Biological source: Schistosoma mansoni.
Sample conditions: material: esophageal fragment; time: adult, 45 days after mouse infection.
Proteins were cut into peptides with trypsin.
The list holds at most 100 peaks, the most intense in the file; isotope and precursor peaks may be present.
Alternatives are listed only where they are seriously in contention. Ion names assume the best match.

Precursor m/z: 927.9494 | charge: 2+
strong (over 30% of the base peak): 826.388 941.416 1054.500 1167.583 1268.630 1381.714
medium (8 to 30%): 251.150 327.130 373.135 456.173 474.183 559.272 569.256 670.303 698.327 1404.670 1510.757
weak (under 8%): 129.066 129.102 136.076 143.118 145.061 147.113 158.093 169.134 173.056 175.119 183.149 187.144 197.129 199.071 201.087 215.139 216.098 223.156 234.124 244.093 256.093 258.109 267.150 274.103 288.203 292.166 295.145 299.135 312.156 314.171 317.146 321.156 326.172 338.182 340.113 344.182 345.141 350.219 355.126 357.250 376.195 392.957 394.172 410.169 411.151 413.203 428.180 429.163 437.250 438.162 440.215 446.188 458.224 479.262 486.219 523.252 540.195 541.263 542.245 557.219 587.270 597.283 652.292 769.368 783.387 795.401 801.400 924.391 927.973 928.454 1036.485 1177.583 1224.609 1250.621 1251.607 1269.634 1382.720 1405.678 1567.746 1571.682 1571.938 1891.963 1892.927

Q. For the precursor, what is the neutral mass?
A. 1853.884 Da, which is the difference m/z − 1.00728 multiplied by 2.

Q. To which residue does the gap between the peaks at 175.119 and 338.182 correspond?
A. A gap of 163.063 fits tyrosine (Y), residue mass 163.063.

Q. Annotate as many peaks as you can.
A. 175.119 y1+; 338.182 y2+; 437.250 y3+; 597.283 y4+; 698.327 y5+; 769.368 y6+; 826.388 y7+; 941.416 y8+; 1054.500 y9+; 1167.583 y10+; 1268.630 y11+; 1381.714 y12+; 1510.757 y13+; 274.103 b3+; 345.141 b4+; 474.183 b5+; 587.270 b6+; 801.400 b8+; 158.093 y1-NH3+; 321.156 y2-NH3+; 924.391 y8-NH3+; 1036.485 y9-H2O+; 1250.621 y11-H2O+; 1251.607 y11-NH3+; 199.071 b2-H2O+; 256.093 b3-H2O+; 327.130 b4-H2O+; 456.173 b5-H2O+; 569.256 b6-H2O+; 670.303 b7-H2O+; 783.387 b8-H2O+; 317.146 a4+; 446.188 a5+; 559.272 a6+; 129.066 internal GA; 145.061 internal N(deam)G-CO; 173.056 internal N(deam)G; 187.144 internal IT-CO; 197.129 internal IT-H2O; 201.087 internal AE; 215.139 internal IT; 244.093 internal N(deam)GA; 258.109 internal GAE; 314.171 internal AEI; 326.172 internal EIT-H2O; 344.182 internal EIT; 373.135 internal N(deam)GAE; 136.076 imm(Y); 1269.634 y11+ iso1; 1382.720 y12+ iso1

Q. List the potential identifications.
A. TN(deam)GAEITLLDGATC(cam)VYR
Chance of being right: 0.95

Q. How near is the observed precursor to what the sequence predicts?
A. Theory gives m/z 927.9487; the error is then +0.7 ppm.